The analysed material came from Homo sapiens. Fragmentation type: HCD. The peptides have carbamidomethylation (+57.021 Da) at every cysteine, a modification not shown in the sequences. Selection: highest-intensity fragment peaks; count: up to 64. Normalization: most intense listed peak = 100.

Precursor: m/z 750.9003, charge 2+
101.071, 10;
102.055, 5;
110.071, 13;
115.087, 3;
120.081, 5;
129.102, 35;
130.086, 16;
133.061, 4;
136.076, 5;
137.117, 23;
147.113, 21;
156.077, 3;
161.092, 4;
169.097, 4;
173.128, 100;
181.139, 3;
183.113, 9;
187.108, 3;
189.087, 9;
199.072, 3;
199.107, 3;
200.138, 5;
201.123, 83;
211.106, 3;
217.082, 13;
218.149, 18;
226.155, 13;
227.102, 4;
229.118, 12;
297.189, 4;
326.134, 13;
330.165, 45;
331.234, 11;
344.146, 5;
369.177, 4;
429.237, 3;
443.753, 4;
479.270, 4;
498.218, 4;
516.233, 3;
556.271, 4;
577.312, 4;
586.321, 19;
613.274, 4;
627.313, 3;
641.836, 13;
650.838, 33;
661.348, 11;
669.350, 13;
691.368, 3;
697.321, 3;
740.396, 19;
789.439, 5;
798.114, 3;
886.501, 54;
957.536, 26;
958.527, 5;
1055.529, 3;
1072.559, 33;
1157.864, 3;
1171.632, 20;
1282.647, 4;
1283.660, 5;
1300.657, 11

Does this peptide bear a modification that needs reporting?
No, there is none to report.

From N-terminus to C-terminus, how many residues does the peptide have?
Peptide length = 14 residues.

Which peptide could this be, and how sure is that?
  TVEVDAPKSQDLAK, probability 99%

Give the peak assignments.
173.128 is a2, 201.123 is b2, 886.501 is y8, 330.165 is b3, 129.102 is y1-H2O, 650.838 is y12 2+, 1072.559 is y10, 957.536 is y9, 147.113 is y1, 1171.632 is y11, 586.321 is y11 2+, 218.149 is y2, 130.086 is y1-NH3, 326.134 is int(EVD-H2O), 641.836 is y12-H2O 2+, 226.155 is int(PK), 229.118 is int(VE), 331.234 is y3, 1300.657 is y12, 661.348 is y6, 101.071 is Imm-Q, 183.113 is b2-H2O, 344.146 is int(EVD), 789.439 is y7, 102.055 is Imm-E, 1283.660 is b12, 200.138 is y2-H2O, 479.270 is y9 2+, 169.097 is int(AP), 556.271 is int(PKSQD), 443.753 is y8 2+, 577.312 is y11-H2O 2+, 1282.647 is y12-H2O, 297.189 is int(APK), 429.237 is b4, 211.106 is int(VE-H2O), 691.368 is y13-H2O 2+, 1055.529 is b10

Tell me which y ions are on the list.
y1, y2, y3, y6, y7, y8, y9, y10, y11 and y12.

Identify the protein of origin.
Keratin, type I cytoskeletal 18 (KRT18, P05783), residues 234 to 247.